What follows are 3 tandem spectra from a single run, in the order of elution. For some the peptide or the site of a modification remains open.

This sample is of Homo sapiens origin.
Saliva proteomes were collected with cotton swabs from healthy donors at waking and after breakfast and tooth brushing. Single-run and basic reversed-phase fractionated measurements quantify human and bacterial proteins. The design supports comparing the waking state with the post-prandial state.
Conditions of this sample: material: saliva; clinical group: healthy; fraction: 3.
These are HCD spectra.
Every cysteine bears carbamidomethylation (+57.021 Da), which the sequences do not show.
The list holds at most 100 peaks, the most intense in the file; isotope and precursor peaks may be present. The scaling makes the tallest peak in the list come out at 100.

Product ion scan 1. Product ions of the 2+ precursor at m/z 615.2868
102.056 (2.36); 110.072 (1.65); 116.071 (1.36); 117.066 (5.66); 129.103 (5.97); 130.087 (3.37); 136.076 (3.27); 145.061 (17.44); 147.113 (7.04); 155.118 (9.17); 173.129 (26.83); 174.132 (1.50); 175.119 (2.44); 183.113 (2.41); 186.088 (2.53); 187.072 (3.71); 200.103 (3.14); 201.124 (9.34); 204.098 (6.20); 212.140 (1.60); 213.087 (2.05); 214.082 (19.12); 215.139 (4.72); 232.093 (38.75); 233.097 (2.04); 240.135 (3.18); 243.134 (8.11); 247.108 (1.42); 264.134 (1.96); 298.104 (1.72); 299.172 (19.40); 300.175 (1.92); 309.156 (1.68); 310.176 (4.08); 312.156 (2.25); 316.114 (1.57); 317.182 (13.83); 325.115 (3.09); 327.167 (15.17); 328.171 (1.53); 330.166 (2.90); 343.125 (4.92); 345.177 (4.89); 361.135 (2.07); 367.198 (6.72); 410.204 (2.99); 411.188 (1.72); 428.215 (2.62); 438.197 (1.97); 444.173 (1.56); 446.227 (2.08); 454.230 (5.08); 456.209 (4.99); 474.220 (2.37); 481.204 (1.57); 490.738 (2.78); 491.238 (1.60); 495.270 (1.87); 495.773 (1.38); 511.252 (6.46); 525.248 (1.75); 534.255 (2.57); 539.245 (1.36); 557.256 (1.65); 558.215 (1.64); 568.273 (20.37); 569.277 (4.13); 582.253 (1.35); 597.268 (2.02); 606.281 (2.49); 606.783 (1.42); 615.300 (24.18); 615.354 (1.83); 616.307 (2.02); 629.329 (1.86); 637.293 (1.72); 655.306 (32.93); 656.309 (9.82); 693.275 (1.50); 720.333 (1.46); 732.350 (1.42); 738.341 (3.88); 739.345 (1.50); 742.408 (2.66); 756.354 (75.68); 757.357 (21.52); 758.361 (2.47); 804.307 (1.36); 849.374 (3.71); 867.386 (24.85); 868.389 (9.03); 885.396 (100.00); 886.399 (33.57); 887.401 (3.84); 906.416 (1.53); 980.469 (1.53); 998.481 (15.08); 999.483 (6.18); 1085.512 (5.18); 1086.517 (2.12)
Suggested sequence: SGSIQ[Deamidated]TSGGSGYK [99%]
PTMs: deamidation on Q5
Labelled peaks: 117.07 -> a(2) | 129.10 -> y(1)-H2O | 130.09 -> y(1)-NH3 | 136.08 -> imm. Y | 145.06 -> b(2) | 147.11 -> y(1) | 173.13 -> int. SI-CO | 174.13 -> int. SI-CO iso1 | 183.11 -> int. SI-H2O | 201.12 -> int. SI | 204.10 -> a(3) | 214.08 -> b(3)-H2O | 215.14 -> int. IQ[Deamidated]-CO | 232.09 -> b(3) | 233.10 -> b(3) iso1 | 243.13 -> int. IQ[Deamidated] | 310.18 -> y(2) | 312.16 -> int. SIQ[Deamidated]-H2O | 317.18 -> a(4) | 327.17 -> b(4)-H2O | 328.17 -> b(4)-H2O iso1 | 330.17 -> int. SIQ[Deamidated] | 345.18 -> b(4) | 367.20 -> y(3) | 446.23 -> a(5) | 454.23 -> y(4) | 456.21 -> b(5)-H2O | 474.22 -> b(5) | 490.74 -> y(10)-H2O++ | 491.24 -> y(10)-H2O++ iso1 | 511.25 -> y(5) | 534.26 -> y(11)-H2O++ | 557.26 -> b(6)-H2O | 568.27 -> y(6) | 569.28 -> y(6) iso1 | 606.28 -> precursor-H2O++ | 606.78 -> precursor-H2O++ iso1 | 637.29 -> y(7)-H2O | 655.31 -> y(7) | 656.31 -> y(7) iso1 | 738.34 -> y(8)-H2O | 739.35 -> y(8)-H2O iso1 | 756.35 -> y(8) | 757.36 -> y(8) iso1 | 758.36 -> y(8) iso2 | 867.39 -> y(9)-H2O | 868.39 -> y(9)-H2O iso1 | 885.40 -> y(9) | 886.40 -> y(9) iso1 | 887.40 -> y(9) iso2 | 980.47 -> y(10)-H2O | 998.48 -> y(10) | 999.48 -> y(10) iso1 | 1085.51 -> y(11) | 1086.52 -> y(11) iso1

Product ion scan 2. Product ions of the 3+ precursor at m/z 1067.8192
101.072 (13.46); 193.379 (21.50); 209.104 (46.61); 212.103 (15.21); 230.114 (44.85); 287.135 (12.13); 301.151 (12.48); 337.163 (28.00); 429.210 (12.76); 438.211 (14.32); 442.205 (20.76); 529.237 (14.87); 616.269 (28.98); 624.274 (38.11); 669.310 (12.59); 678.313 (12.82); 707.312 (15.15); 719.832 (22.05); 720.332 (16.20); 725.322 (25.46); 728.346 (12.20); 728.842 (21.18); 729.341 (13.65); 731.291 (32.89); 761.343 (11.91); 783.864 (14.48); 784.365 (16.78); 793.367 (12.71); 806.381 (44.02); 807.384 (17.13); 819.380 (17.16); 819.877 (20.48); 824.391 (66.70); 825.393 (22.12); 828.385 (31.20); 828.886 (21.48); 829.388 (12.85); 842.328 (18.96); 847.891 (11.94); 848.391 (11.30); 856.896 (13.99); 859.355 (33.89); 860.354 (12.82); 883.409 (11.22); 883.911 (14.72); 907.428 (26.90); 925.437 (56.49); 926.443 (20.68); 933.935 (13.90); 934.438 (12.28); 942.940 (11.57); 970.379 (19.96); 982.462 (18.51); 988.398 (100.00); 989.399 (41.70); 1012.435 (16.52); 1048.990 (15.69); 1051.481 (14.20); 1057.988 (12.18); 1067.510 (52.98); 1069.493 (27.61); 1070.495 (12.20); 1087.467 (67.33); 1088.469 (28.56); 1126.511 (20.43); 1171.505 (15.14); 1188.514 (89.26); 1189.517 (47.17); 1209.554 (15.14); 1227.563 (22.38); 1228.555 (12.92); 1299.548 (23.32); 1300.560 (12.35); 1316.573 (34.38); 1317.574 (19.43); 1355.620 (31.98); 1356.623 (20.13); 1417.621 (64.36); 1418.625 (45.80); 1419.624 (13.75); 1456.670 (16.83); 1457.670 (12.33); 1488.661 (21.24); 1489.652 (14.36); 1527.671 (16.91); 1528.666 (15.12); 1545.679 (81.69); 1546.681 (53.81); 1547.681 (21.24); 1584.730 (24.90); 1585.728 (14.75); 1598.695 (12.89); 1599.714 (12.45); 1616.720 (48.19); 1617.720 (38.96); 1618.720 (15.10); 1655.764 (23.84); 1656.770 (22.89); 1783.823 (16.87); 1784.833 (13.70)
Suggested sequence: AHQTGETVTGSGTQTQAGATQTVEQDSSHQTG as its M+1 isotope [90%]
PTMs: none
Labelled peaks: 101.07 -> imm. Q | 209.10 -> b(2) | 212.10 -> int. QT-H2O | 230.11 -> int. QT | 287.14 -> y(3)-H2O | 301.15 -> int. TQA | 337.16 -> b(3) | 429.21 -> int. QTQA | 438.21 -> b(4) | 442.21 -> y(4) | 529.24 -> y(5) | 616.27 -> y(6) | 624.27 -> b(6) | 669.31 -> b(14)-H2O++ | 678.31 -> b(14)++ | 707.31 -> b(7)-H2O | 719.83 -> b(15)-H2O++ | 720.33 -> b(15)-H2O++ iso1 | 725.32 -> b(7) | 728.84 -> b(15)++ | 729.34 -> b(15)++ iso1 | 731.29 -> y(7) | 783.86 -> b(16)-H2O++ | 784.37 -> b(16)-H2O++ iso1 | 806.38 -> b(8)-H2O | 807.38 -> b(8)-H2O iso1 | 819.38 -> b(17)-H2O++ | 819.88 -> b(17)-NH3++ | 824.39 -> b(8) | 825.39 -> b(8) iso1 | 828.39 -> b(17)++ | 828.89 -> b(17)++ iso1 | 829.39 -> b(17)++ iso2 | 842.33 -> y(8)-NH3 | 847.89 -> b(18)-H2O++ | 848.39 -> b(18)-H2O++ iso1 | 856.90 -> b(18)++ | 859.36 -> y(8) | 860.35 -> y(8) iso1 | 883.41 -> b(19)-H2O++ | 883.91 -> b(19)-H2O++ iso1 | 907.43 -> b(9)-H2O | 925.44 -> b(9) | 926.44 -> b(9) iso1 | 933.94 -> b(20)-H2O++ | 934.44 -> b(20)-H2O++ iso1 | 942.94 -> b(20)++ | 970.38 -> y(9)-H2O | 982.46 -> b(10) | 988.40 -> y(9) | 989.40 -> y(9) iso1 | 1051.48 -> b(11)-H2O | 1069.49 -> b(11) | 1070.50 -> b(11) iso1 | 1087.47 -> y(10) | 1088.47 -> y(10) iso1 | 1126.51 -> b(12) | 1188.51 -> y(11) | 1189.52 -> y(11) iso1 | 1209.55 -> b(13)-H2O | 1227.56 -> b(13) | 1299.55 -> y(12)-NH3 | 1300.56 -> y(12)-NH3 iso1 | 1316.57 -> y(12) | 1317.57 -> y(12) iso1 | 1355.62 -> b(14) | 1356.62 -> b(14) iso1 | 1417.62 -> y(13) | 1418.63 -> y(13) iso1 | 1419.62 -> y(13) iso2 | 1456.67 -> b(15) | 1457.67 -> b(15) iso1 | 1488.66 -> y(14) | 1489.65 -> y(14) iso1 | 1527.67 -> y(15)-H2O | 1528.67 -> y(15)-H2O iso1 | 1545.68 -> y(15) | 1546.68 -> y(15) iso1 | 1547.68 -> y(15) iso2 | 1584.73 -> b(16) | 1585.73 -> b(16) iso1 | 1598.70 -> y(16)-H2O | 1616.72 -> y(16) | 1617.72 -> y(16) iso1 | 1618.72 -> y(16) iso2 | 1655.76 -> b(17) | 1656.77 -> b(17) iso1 | 1783.82 -> b(19) | 1784.83 -> b(19) iso1

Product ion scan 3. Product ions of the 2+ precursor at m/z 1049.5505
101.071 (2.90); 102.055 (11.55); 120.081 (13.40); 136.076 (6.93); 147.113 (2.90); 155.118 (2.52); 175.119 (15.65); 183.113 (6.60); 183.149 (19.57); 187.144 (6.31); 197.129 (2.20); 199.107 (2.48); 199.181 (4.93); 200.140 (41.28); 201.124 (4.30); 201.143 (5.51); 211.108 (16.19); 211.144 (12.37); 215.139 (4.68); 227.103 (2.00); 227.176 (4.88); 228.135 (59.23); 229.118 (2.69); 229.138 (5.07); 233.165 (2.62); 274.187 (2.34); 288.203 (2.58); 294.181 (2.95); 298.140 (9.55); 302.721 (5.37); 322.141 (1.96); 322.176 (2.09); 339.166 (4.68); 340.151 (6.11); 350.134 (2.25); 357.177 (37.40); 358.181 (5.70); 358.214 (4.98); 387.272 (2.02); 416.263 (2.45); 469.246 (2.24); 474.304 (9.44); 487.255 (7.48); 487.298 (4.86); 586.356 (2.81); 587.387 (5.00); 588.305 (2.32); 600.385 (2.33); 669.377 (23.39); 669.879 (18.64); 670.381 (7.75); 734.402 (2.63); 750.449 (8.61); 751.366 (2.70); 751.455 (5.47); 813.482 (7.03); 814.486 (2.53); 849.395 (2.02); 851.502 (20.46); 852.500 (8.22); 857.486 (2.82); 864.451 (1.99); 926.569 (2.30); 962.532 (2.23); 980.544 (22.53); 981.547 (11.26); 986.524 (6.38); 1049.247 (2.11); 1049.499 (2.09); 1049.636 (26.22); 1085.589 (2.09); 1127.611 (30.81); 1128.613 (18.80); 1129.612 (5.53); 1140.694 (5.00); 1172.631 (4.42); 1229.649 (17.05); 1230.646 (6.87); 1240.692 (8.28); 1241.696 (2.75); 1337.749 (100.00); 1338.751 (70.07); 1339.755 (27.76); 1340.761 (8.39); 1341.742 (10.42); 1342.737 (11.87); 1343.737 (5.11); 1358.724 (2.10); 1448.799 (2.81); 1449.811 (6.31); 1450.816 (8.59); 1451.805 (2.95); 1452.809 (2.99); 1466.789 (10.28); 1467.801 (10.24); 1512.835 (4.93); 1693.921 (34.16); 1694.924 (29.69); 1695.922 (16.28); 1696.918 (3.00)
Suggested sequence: TSSKNLEPLFETYLSVLR as its M+1 isotope [80%]; or TSSKN[Deamidated]LEPLFETYLSVLR [10%]
The extra dalton could be deamidation or an isotope peak.
Labelled peaks, assuming the first: 102.06 -> imm. E | 120.08 -> imm. F | 136.08 -> imm. Y | 175.12 -> y(1) | 183.11 -> int. LS-H2O | 183.15 -> int. PL-CO | 199.11 -> int. EP-CO | 200.14 -> int. NL-CO | 201.12 -> int. LS | 201.14 -> int. NL-CO iso1 | 211.14 -> int. PL | 227.10 -> int. EP | 228.14 -> int. NL | 229.14 -> int. NL iso1 | 288.20 -> y(2) | 339.17 -> int. NLE-H2O | 357.18 -> int. NLE | 358.18 -> int. NLE iso1 | 358.21 -> int. PLF | 387.27 -> y(3) | 474.30 -> y(4) | 487.26 -> int. EPLF | 587.39 -> y(5) | 588.31 -> int. PLFET | 669.38 -> y(11)++ | 669.88 -> y(11)++ iso1 | 670.38 -> y(11)++ iso2 | 750.45 -> y(6) | 751.37 -> int. PLFETY | 751.46 -> y(6) iso1 | 851.50 -> y(7) | 852.50 -> y(7) iso1 | 962.53 -> y(8)-H2O | 980.54 -> y(8) | 981.55 -> y(8) iso1 | 1127.61 -> y(9) | 1128.61 -> y(9) iso1 | 1129.61 -> y(9) iso2 | 1240.69 -> y(10) | 1241.70 -> y(10) iso1 | 1337.75 -> y(11) | 1338.75 -> y(11) iso1 | 1339.76 -> y(11) iso2 | 1340.76 -> y(11) iso3 | 1466.79 -> y(12) | 1467.80 -> y(12) iso1 | 1693.92 -> y(14) | 1694.92 -> y(14) iso1 | 1695.92 -> y(14) iso2 | 1696.92 -> y(14) iso3